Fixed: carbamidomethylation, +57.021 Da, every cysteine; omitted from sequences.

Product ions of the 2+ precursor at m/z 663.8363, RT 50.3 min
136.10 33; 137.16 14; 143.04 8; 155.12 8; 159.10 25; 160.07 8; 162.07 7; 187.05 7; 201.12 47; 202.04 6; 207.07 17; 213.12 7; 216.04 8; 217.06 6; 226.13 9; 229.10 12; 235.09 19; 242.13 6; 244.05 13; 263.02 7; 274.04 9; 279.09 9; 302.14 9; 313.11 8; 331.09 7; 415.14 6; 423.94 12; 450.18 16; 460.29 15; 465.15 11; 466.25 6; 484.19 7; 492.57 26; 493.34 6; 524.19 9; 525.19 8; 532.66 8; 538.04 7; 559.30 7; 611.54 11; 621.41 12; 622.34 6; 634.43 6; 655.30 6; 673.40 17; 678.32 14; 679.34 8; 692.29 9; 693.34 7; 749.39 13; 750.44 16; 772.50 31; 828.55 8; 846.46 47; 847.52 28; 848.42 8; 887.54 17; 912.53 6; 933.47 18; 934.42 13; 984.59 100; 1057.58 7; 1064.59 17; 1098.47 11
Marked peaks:
a2	201.12
b2	229.10
y2	313.11
y3	460.29
y4	559.30
y5	673.40
b7-H2O	750.44
y6	772.50
y7	887.54
y8	984.59
y9	1098.47
Top candidate: DLNPDVNVFQR[Label:13C(6)15N(4)]
Probability correct: 0.99
Formula: C51[13C]6H89N13[15N]4O19; Calculated mass: 1325.6603 Da; Precursor error: -1.7 ppm; Backbone bonds with an ion: 8 of 10; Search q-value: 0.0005; Source protein: V-type proton ATPase 116 kDa subunit a 1 (ATP6V0A1, Q93050); Neutral mass: 1325.658 Da; Order taken from the database: D1-L2, Q10-R11

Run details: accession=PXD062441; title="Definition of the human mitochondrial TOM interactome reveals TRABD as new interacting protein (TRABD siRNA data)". The sample derives from Homo sapiens. Experimental condition: strain: HEK293 Flp-In T-REx; material: whole cell lysate; medium: SILAC DMEM high glucose with 10% dialyzed FBS; time: 72 h after siRNA transfection; silac mix: TRABD siRNA versus non-targeting siRNA. The digestion used trypsin. Fragmentation: HCD; instrument: Orbitrap Ascend. Expect fragment mass errors of up to 0.5 m/z.